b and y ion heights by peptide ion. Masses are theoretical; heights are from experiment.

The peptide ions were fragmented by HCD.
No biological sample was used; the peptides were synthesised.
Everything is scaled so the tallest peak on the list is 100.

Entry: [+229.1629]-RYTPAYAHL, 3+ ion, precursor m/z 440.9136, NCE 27
132.10 4 y1
269.16 10 y2
325.69 2 b3++
336.18 2 y6++
340.20 1 y3
409.74 6 b5++
491.27 33 b6++
503.26 1 y4
526.79 100 b7++
574.30 1 y5
595.32 9 b8++
671.35 2 y6
818.47 1 b5
981.54 2 b6
1052.57 3 b7

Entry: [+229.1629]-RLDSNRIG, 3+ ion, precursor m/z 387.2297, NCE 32
173.12 2 y3++
193.64 16 b1++
250.18 3 b2++
307.69 100 b3++
345.22 22 y3
351.21 5 b4++
386.27 3 b1
387.71 5 y7++
408.23 43 b5++
459.27 17 y4
499.36 2 b2
546.30 72 y5
614.38 3 b3
661.33 12 y6
701.41 3 b4
774.41 13 y7
815.46 13 b5

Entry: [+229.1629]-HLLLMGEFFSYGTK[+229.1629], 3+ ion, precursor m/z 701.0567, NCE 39
240.66 3 b2++
297.20 21 b3++
353.74 41 b4++
367.23 28 b1
376.28 71 y1
419.26 10 b5++
447.78 31 b6++
477.32 29 y2
480.31 45 b2
512.30 42 b7++
534.34 100 y3
585.83 4 b8++
593.40 70 b3
697.41 41 y4
706.48 59 b4
784.44 43 y5
837.52 17 b5
894.54 14 b6
931.51 13 y6
1023.59 31 b7
1170.65 4 b8

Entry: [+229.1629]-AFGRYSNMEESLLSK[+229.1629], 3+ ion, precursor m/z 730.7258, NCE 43
301.21 35 b1
331.20 14 b4++
376.28 73 y1
448.28 16 b2
456.25 3 b6++
463.31 100 y2
505.30 17 b3
513.27 14 b7++
576.39 49 y3
578.79 9 b8++
643.31 21 b9++
661.40 4 b4
689.48 11 y4
707.83 29 b10++
751.35 30 b11++
776.51 16 y5
807.89 6 b12++
824.46 2 b5
864.43 3 b13++
905.55 8 y6
1025.54 4 b7
1034.59 5 y7
1156.58 2 b8
1165.63 2 y8
1285.62 3 b9
1414.66 4 b10
1501.69 3 b11

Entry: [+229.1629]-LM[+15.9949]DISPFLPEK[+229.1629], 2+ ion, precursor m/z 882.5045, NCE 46
343.25 45 b1
376.28 60 y1
490.29 3 b2
505.32 10 y2
602.37 100 y3
605.32 21 b3
715.46 16 y4
718.40 3 b4
805.43 4 b5
862.52 1 y5
959.58 12 y6
1046.61 1 y7

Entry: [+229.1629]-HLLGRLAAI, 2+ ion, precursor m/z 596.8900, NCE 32
132.10 17 y1
203.14 21 y2
367.23 100 b1
403.76 55 b5++
480.31 50 b2
495.82 58 b7++
531.34 75 b8++
593.40 30 b3
600.38 38 y6
650.42 5 b4
713.47 63 y7
826.55 100 y8

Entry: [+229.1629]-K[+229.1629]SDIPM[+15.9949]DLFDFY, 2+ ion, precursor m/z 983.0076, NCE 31
182.08 2 y1
329.15 10 y2
573.83 6 b6++
587.43 6 b1
631.35 89 b7++
687.89 44 b8++
761.42 21 b9++
789.49 82 b3
818.94 100 b10++
892.47 18 b11++
902.57 56 b4
1063.44 10 y8
1146.66 4 b6
1176.53 4 y9
1261.69 9 b7
1374.77 4 b8
1636.87 3 b10

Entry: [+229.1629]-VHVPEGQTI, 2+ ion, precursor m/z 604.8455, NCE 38
132.10 6 y1
233.15 18 y2
329.24 22 b1
331.71 4 b4++
396.23 12 b5++
424.75 9 b6++
466.30 95 b2
488.77 11 b7++
539.30 1 b8++
565.37 100 b3
644.33 6 y6
662.42 1 b4
791.46 7 b5
848.48 8 b6
976.54 4 b7